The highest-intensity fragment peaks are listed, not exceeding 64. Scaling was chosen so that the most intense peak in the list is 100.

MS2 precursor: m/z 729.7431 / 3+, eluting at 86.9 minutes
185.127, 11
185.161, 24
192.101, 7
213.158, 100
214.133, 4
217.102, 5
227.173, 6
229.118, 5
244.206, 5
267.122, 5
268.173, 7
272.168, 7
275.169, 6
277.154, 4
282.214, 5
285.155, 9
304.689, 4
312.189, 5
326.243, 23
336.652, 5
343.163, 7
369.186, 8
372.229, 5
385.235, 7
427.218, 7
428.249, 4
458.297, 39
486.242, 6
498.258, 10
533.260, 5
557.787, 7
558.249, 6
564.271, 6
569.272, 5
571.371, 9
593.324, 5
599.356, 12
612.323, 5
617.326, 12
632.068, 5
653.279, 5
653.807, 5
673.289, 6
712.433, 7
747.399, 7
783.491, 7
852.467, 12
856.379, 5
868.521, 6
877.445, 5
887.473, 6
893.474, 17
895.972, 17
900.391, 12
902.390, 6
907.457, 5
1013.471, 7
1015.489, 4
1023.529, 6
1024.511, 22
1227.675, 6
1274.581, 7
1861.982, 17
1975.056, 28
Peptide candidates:
1) VLLASPELHEAVEEVLPTLK (probable)
Modifications: none
Elemental formula: C100H167N23O31
Monoisotopic mass: 2186.2198 Da
Precursor mass error: -5.6 ppm
Backbone bonds with an ion: 7 of 19
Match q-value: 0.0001
Protein match: Long-chain fatty acid transport protein 2 (Slc27a2, P97524)
Protein positions: 154-173
Observed mass: 2186.207 Da
Ions assigned: {"185.127": "int LA", "185.161": "a2", "213.158": "b2", "227.173": "int LL", "229.118": "int VE", "312.189": "int LPT", "326.243": "b3", "427.218": "int SPEL", "458.297": "y4", "571.371": "y5", "852.467": "y15^2", "887.473": "y16-NH3^2", "895.972": "y16^2", "1227.675": "y11", "1861.982": "y17", "1975.056": "y18"}

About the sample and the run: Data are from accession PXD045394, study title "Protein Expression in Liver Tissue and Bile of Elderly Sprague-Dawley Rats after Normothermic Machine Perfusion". The sample originates from Rattus norvegicus. Experimental condition: strain: Sprague-Dawley; material: liver tissue. Protease used: trypsin. Recorded on impact II.